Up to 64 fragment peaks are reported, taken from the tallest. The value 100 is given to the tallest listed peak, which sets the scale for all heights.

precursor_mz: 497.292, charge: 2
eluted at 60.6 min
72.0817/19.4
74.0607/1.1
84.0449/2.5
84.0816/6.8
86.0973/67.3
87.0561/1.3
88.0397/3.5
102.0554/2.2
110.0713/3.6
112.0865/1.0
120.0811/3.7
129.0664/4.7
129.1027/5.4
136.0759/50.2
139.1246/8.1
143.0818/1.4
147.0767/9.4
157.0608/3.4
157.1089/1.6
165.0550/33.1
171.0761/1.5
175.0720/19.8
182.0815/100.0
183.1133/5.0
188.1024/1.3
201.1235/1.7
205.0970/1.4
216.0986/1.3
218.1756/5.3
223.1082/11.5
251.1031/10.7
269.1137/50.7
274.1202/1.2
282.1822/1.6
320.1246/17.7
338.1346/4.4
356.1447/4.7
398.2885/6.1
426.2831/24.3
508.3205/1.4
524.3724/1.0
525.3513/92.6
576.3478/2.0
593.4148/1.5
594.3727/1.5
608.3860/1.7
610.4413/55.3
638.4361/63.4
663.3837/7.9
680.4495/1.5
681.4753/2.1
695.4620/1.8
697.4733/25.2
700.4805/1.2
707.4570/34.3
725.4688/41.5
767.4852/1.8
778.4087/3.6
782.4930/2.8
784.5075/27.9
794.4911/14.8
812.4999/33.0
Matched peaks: 182.08: y1; 269.11: y2; 356.14: y3; 426.28: b4; 525.35: b5; 638.44: b6; 725.47: b7; 812.50: b8; 251.10: y2-H2O; 338.13: y3-H2O; 508.32: b5-NH3; 707.46: b7-H2O; 794.49: b8-H2O; 398.29: a4; 610.44: a6; 697.47: a7; 784.51: a8; 147.08: int SS-CO; 157.06: int SS-H2O; 175.07: int SS; 183.11: int IS-H2O; 201.12: int IS; 72.08: immonium V; 86.10: immonium L/I; 112.09: immonium R-NH3; 136.08: immonium Y
ID: RIGVVISSY (confidence 99%)
Formula: C45H76N12O13
Calculated monoisotopic mass: 992.5655 Da
Explained intensity: 83%
Organism: Homo sapiens
Order not fixed by the main ion series: R1-V4

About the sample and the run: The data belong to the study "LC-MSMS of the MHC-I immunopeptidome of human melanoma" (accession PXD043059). Species: Homo sapiens. The sample: extract: MHC class I immunoprecipitated peptides. There was no protease digestion in this experiment. What were the spectra measured on? orbitrap.